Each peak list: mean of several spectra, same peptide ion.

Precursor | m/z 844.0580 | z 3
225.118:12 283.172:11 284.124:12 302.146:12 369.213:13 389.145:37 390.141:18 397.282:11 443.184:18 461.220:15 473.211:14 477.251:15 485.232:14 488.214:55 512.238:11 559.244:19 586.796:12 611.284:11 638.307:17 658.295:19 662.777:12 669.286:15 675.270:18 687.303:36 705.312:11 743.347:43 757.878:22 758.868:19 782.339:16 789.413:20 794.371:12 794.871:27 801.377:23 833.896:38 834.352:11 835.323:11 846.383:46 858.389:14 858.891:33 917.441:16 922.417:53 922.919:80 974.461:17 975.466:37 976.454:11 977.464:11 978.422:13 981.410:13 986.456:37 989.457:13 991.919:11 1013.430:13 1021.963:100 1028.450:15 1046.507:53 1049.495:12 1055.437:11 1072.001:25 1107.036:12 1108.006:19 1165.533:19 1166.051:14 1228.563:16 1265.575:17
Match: MADAVAQGADC(cam)VITVGGIQSNHC(cam)R
Estimated probability: 0.90
Modified residues: carbamidomethylation on C11 and carbamidomethylation on C23; Calculated monoisotopic mass: 2529.1523 Da; Matched intensity: 39%
Assigned peaks:
ion	m/z
b4	389.145
b4 iso1	390.141
b5	488.214
b6	559.244
b7-H2O	669.286
b7	687.303
y15 2+	858.389
y17 2+	922.417
y17 2+ iso1	922.919
y18-H2O 2+	977.464
y18 2+	986.456
y19-NH3 2+	1013.430
y19 2+	1021.963
y9	1028.450
y21 2+	1107.036
y11	1228.563
precursor 2+	1265.575

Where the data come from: The material is from Zea mays. Ions fragmented via CID.